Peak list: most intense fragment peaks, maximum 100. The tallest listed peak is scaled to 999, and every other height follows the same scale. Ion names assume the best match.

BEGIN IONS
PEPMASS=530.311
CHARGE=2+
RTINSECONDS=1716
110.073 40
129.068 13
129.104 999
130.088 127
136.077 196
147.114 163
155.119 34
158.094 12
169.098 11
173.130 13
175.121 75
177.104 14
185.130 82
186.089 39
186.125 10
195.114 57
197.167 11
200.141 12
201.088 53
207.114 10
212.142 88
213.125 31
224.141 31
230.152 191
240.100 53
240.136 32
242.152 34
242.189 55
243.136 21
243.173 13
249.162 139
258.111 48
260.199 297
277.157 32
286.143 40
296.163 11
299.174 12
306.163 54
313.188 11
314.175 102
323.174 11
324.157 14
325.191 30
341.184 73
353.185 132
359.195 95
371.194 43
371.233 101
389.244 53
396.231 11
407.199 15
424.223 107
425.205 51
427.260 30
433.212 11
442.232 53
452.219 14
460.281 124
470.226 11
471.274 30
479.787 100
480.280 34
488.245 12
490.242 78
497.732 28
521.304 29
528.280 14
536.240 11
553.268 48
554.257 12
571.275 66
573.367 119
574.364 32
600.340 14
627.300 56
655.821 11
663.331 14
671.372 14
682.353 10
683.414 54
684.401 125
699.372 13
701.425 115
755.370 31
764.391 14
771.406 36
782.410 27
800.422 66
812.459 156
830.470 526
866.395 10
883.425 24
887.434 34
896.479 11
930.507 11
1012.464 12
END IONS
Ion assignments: y1-H2O at 129.104; y1-NH3 at 130.088; y1 at 147.114; int LA at 185.130; int AE at 201.088; b2-H2O at 212.142; b2-NH3 at 213.125; b2 at 230.152; int EQ-H2O at 240.100; int QL at 242.152; y2-H2O at 242.189; int EL at 243.136; y2-NH3 at 243.173; int EQ at 258.111; y2 at 260.199; int LAE-H2O at 296.163; int QLA at 313.188; int LAE at 314.175; b3-H2O at 341.184; int EQL-H2O at 353.185; b3 at 359.195; int EQL at 371.194; y3-H2O at 371.233; y3 at 389.244; int LAEL at 427.260; int EQLA at 442.232; y4 at 460.281; b4-NH3 at 470.226; y8-NH3 2+ at 471.274; y8 2+ at 479.787; parent-H2O 2+ at 521.304; y5 at 573.367; b5 at 600.340; b6 at 671.372; y6-H2O at 683.414; y6-NH3 at 684.401; y6 at 701.425; b7-H2O at 782.410; b7 at 800.422; y7-H2O at 812.459; y7 at 830.470; b8-NH3 at 896.479
ID: TKEQLAELK
Confidence in the match: 99%
Modifications: none
Formula: C46H82N12O16
Intensity explained: 72%
From protein: Zinc fingers and homeoboxes protein 1 (ZHX1, Q9UKY1)
Protein's organism: Homo sapiens
Measured neutral mass: 1058.607 Da
Order not fixed by the main ion series: none

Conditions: Derived from Homo sapiens. Enzymatic digestion was performed using trypsin. Peptides were fragmented with HCD.